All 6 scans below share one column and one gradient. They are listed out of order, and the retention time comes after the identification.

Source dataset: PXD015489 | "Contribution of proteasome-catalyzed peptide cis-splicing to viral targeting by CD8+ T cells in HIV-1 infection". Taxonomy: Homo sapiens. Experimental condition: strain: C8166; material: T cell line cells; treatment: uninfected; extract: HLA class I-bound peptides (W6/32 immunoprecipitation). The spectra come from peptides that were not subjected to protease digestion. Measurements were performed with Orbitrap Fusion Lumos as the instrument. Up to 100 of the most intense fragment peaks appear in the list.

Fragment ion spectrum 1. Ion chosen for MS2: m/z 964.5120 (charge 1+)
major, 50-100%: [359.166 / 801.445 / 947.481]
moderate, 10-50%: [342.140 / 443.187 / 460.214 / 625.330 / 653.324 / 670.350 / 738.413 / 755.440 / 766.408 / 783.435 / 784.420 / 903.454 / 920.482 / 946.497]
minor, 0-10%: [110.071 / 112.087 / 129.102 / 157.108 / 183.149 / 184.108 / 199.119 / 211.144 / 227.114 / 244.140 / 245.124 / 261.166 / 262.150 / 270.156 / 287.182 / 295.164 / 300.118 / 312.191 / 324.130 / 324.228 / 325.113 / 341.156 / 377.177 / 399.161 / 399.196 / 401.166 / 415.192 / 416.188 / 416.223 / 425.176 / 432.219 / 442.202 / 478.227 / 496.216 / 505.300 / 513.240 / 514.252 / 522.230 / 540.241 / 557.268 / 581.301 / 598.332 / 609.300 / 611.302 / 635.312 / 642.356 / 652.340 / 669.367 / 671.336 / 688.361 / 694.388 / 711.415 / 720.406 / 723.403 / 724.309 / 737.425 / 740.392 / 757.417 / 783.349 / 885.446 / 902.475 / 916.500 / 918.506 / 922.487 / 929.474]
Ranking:
1) RSDTPLIY (99%)
Fragment assignments:
m/z 112.087: R-NH3 immonium
m/z 183.149: int PL-CO
m/z 211.144: int PL
m/z 244.140: b_2
m/z 295.164: y_2
m/z 312.191: int TPL
m/z 324.228: int PLI
m/z 359.166: b_3
m/z 401.166: int SDTP
m/z 432.219: a_4
m/z 442.202: b_4-H2O
m/z 443.187: b_4-NH3
m/z 460.214: b_4
m/z 505.300: y_4
m/z 540.241: b_5-NH3
m/z 557.268: b_5
m/z 642.356: a_6
m/z 652.340: b_6-H2O
m/z 653.324: b_6-NH3
m/z 670.350: b_6
m/z 755.440: a_7
m/z 766.408: b_7-NH3
m/z 783.435: b_7
m/z 946.497: p-H2O
m/z 947.481: p-NH3
Eluted at 43.0 min

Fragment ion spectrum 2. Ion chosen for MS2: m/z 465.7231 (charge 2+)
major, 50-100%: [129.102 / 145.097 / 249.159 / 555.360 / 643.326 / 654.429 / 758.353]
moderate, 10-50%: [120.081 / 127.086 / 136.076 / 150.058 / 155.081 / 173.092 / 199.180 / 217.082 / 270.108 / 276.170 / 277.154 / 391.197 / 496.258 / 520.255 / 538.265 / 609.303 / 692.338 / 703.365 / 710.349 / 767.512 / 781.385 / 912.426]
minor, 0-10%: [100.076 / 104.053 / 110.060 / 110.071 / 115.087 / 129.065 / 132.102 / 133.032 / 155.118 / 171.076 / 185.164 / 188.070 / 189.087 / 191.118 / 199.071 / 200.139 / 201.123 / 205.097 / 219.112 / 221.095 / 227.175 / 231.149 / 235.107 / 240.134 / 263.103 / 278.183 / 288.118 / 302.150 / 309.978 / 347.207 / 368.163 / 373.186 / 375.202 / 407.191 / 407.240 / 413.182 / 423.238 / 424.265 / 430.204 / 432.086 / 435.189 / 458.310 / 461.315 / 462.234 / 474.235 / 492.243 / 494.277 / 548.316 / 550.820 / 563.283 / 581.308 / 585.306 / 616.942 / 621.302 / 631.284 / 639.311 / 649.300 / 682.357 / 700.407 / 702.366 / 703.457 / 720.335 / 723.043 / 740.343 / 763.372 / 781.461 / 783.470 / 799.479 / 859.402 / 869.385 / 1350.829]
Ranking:
1) ATDFKFAM (99%)
Fragment assignments:
m/z 104.053: M immonium
m/z 120.081: F immonium
m/z 145.097: a_2
m/z 150.058: y_1
m/z 155.081: b_2-H2O
m/z 173.092: b_2
m/z 221.095: y_2
m/z 270.108: b_3-H2O
m/z 288.118: b_3
m/z 347.207: int KFA
m/z 368.163: y_3
m/z 391.197: b_7++
m/z 407.191: a_4
m/z 423.238: int FKF
m/z 430.204: y_7++
m/z 435.189: b_4
m/z 492.243: int TDFK
m/z 494.277: int FKFA
m/z 496.258: y_4
m/z 538.265: int DFKF
m/z 563.283: b_5
m/z 643.326: y_5
m/z 682.357: a_6
m/z 692.338: b_6-H2O
m/z 710.349: b_6
m/z 740.343: y_6-H2O
m/z 758.353: y_6
m/z 763.372: b_7-H2O
m/z 781.385: b_7
m/z 859.402: y_7
Eluted at 54.4 min

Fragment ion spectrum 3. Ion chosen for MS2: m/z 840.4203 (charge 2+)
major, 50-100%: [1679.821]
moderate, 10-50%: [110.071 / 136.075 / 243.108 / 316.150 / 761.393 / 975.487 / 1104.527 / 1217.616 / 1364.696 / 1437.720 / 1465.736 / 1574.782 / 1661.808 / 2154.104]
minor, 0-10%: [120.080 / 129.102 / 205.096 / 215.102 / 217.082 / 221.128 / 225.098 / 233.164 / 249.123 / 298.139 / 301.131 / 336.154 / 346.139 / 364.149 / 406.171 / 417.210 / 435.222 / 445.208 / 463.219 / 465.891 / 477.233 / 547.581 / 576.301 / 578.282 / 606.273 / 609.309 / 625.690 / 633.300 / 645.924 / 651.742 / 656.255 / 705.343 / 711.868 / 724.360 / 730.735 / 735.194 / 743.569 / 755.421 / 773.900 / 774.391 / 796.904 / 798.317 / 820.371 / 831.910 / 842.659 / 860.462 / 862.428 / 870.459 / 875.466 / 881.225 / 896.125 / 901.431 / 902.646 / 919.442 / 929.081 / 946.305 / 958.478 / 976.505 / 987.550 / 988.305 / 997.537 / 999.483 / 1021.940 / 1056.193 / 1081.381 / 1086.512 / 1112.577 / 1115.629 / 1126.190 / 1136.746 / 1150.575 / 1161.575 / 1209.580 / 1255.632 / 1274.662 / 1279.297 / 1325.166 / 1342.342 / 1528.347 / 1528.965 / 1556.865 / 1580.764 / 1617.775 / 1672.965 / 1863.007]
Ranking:
1) VDTFLEDVKNLYHS (99%)
Fragment assignments:
m/z 110.071: H immonium
m/z 120.080: F immonium
m/z 136.075: Y immonium
m/z 215.102: b_2
m/z 217.082: int DT
m/z 221.128: int TF-CO
m/z 225.098: y_2-H2O
m/z 243.108: y_2
m/z 249.123: int TF
m/z 298.139: b_3-H2O
m/z 301.131: int YH
m/z 316.150: b_3
m/z 346.139: int DTF-H2O
m/z 364.149: int DTF
m/z 406.171: y_3
m/z 435.222: a_4
m/z 445.208: b_4-H2O
m/z 463.219: b_4
m/z 477.233: int DTFL
m/z 576.301: b_5
m/z 609.309: y_10++
m/z 633.300: y_5
m/z 705.343: b_6
m/z 724.360: y_12-H2O++
m/z 761.393: y_6
m/z 820.371: b_7
m/z 831.910: p-NH3++
m/z 860.462: y_7
m/z 901.431: b_8-H2O
m/z 919.442: b_8
m/z 975.487: y_8
m/z 1086.512: y_9-H2O
m/z 1104.527: y_9
m/z 1161.575: b_10
m/z 1217.616: y_10
m/z 1274.662: b_11
m/z 1437.720: b_12
m/z 1465.736: y_12
m/z 1574.782: b_13
m/z 1580.764: y_13
m/z 1679.821: p
Eluted at 67.7 min

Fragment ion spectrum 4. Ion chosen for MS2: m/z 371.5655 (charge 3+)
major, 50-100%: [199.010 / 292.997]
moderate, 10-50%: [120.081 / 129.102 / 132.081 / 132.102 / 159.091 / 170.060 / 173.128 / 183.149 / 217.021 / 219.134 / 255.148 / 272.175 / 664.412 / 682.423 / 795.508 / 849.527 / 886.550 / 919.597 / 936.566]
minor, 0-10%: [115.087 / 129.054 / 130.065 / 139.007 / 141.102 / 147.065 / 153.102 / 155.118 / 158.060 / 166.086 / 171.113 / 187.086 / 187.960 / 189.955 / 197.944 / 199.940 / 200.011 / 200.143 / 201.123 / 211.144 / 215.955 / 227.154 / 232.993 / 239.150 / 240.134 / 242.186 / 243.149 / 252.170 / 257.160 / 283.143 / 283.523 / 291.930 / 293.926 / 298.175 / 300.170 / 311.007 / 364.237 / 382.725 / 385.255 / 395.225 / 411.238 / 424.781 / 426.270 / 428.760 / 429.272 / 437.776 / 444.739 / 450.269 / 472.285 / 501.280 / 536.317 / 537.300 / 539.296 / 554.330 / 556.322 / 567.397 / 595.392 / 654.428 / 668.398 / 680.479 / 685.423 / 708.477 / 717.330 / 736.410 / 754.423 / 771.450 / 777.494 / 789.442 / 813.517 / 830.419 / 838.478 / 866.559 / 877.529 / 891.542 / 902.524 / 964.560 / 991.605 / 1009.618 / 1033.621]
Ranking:
1) WIKQKPISI (99%)
Fragment assignments:
m/z 132.102: y_1
m/z 159.091: W immonium
m/z 201.123: y_2-H2O
m/z 219.134: y_2
m/z 272.175: a_2
m/z 298.175: int PIS
m/z 300.170: b_2
m/z 382.725: b_6-NH3++
m/z 385.255: int KQK
m/z 411.238: b_3-NH3
m/z 426.270: int KPIS
m/z 429.272: y_4
m/z 539.296: b_4-NH3
m/z 556.322: b_4
m/z 668.398: y_6-NH3
m/z 685.423: y_6
m/z 795.508: y_7-H2O
m/z 813.517: y_7
m/z 877.529: b_7-NH3
m/z 964.560: b_8-NH3
Eluted at 37.2 min

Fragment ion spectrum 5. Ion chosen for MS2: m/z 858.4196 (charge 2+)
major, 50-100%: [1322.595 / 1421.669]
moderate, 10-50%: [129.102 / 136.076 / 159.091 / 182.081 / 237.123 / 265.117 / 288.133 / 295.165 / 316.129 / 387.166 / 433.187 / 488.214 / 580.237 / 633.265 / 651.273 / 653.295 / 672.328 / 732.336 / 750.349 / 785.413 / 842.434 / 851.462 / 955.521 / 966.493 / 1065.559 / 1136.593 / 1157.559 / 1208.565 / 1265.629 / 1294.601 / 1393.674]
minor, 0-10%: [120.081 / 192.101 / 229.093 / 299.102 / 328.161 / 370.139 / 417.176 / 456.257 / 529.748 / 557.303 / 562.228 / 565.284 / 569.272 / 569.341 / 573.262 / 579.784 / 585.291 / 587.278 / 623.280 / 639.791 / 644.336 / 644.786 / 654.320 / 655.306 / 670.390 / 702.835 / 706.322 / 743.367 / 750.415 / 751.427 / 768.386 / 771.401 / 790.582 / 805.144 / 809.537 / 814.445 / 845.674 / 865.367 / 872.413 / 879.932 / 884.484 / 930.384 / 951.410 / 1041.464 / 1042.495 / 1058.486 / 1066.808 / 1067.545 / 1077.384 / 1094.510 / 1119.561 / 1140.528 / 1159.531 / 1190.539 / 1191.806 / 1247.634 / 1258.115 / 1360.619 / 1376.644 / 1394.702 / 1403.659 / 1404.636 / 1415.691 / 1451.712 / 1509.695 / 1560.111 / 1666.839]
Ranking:
1) YTWEAVDTKNNVLY (99%)
Fragment assignments:
m/z 136.076: Y immonium
m/z 159.091: W immonium
m/z 182.081: y_1
m/z 229.093: int NN
m/z 237.123: a_2
m/z 265.117: b_2
m/z 288.133: int TW
m/z 295.165: y_2
m/z 316.129: int WE
m/z 328.161: int NNV
m/z 387.166: int WEA
m/z 417.176: int TWE
m/z 433.187: b_3-H2O
m/z 456.257: int KNNV
m/z 488.214: int TWEA
m/z 562.228: b_4-H2O
m/z 580.237: b_4
m/z 623.280: a_5
m/z 633.265: b_5-H2O
m/z 651.273: b_5
m/z 653.295: b_11-NH3++
m/z 702.835: b_12-NH3++
m/z 732.336: b_6-H2O
m/z 750.349: b_6
m/z 750.415: y_6
m/z 851.462: y_7
m/z 865.367: b_7
m/z 966.493: y_8
m/z 1065.559: y_9
m/z 1094.510: b_9
m/z 1119.561: y_10-NH3
m/z 1136.593: y_10
m/z 1190.539: b_10-H2O
m/z 1208.565: b_10
m/z 1247.634: y_11-H2O
m/z 1265.629: y_11
m/z 1294.601: a_11
m/z 1322.595: b_11
m/z 1393.674: a_12
m/z 1403.659: b_12-H2O
m/z 1404.636: b_12-NH3
m/z 1421.669: b_12
m/z 1451.712: y_12
Eluted at 61.1 min

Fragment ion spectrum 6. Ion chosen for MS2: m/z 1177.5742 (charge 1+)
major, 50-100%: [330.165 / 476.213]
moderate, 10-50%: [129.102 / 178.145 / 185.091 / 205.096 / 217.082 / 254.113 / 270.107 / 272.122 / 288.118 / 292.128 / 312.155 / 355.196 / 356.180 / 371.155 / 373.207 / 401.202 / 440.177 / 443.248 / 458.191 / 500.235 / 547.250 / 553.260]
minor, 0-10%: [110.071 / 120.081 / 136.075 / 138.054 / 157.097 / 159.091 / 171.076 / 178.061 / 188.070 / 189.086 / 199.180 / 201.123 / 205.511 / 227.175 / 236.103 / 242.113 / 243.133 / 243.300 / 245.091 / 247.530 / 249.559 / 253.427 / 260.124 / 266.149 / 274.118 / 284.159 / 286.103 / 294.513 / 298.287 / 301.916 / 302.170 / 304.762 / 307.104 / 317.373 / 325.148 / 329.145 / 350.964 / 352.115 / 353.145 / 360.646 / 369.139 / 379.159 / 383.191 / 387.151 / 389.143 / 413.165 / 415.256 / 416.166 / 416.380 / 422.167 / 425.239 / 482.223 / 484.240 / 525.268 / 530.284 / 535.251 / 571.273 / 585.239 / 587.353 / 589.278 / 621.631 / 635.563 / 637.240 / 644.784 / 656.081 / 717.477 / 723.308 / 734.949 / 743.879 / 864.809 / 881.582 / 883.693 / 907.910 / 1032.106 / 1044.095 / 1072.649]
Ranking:
1) SEIISTAPSSW (99%)
Fragment assignments:
m/z 159.091: W immonium
m/z 189.086: a_2
m/z 205.096: y_1
m/z 217.082: b_2
m/z 242.113: int STA-H2O
m/z 254.113: int PSS-H2O
m/z 260.124: int STA
m/z 272.122: int PSS
m/z 274.118: y_2-H2O
m/z 292.128: y_2
m/z 302.170: a_3
m/z 330.165: b_3
m/z 373.207: int ISTA
m/z 379.159: y_3
m/z 415.256: a_4
m/z 443.248: b_4
m/z 476.213: y_4
m/z 530.284: b_5
m/z 547.250: y_5
Eluted at 64.7 min